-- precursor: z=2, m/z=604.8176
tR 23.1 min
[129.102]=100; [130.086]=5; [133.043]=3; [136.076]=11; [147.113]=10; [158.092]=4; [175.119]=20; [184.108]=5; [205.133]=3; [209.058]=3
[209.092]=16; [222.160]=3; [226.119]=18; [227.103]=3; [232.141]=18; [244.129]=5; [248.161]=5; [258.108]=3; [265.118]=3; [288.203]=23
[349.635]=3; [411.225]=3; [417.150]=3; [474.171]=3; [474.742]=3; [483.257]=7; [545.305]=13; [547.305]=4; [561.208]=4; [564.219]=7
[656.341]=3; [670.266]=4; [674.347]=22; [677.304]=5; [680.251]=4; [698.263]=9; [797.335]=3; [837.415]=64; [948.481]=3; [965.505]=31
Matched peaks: y1 +R 175.119, y2 +I 288.203, y4 +QE 545.305, y5 +E 674.347, y6 +Y 837.415, y7 +K 965.505, y7++ 483.257, y8++ +K 547.305, b2 +DK 244.129, y1-NH3 158.092, y5-H2O 656.341, y7-NH3 948.481, y7-NH3++ 474.742, b2-H2O 226.119, b2-NH3 227.103, int. EQ 258.108, immonium Y 136.076
Best hit: DKKYEQEIR (prob. 99%)
PTMs: none | Formula: C52H85N15O18 | Theoretical neutral mass: 1207.6197 Da | Mass error: +0.8 ppm | Intensity explained: 52% | Cleavages seen: 7 of 8 | Organism: Treponema denticola

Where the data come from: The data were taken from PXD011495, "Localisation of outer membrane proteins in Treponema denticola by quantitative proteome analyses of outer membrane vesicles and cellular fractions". The biological material was derived from Treponema denticola ATCC 35405. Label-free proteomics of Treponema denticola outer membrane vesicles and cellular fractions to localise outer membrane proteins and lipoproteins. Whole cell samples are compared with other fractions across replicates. Sample details: strain: ATCC 35405. Digest: trypsin. The instrument in this experiment was Q Exactive; ions were fragmented by HCD.